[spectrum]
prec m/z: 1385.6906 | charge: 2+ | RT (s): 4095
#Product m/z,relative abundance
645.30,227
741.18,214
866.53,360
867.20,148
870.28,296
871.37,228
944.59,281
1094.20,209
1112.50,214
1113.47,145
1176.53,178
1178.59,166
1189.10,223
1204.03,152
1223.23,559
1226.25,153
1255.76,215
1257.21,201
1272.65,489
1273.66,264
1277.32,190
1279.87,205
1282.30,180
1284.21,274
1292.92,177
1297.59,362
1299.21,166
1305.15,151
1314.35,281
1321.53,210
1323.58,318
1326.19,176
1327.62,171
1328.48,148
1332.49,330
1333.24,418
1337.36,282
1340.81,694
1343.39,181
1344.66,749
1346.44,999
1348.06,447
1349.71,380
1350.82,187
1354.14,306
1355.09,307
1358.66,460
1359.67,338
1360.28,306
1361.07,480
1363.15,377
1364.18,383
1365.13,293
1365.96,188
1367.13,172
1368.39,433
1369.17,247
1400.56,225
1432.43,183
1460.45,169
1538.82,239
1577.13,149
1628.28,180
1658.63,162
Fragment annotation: y5 645.30, y11 1272.65, y12 1400.56, y14 1658.63, b7 870.28, b9 1112.50, b13-NH3 1538.82, b9 M+1 1113.47, y11 M+1 1273.66
Best candidate: (+57.02)-IAQLEEELEEEQGNTELINDRLK
ID confidence: 25%
Neutral mass: 2769.367 Da

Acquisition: Protein digestion was performed with trypsin. Which fragmentation method? CID. Fragment masses are of low resolution, good to about 0.5 m/z.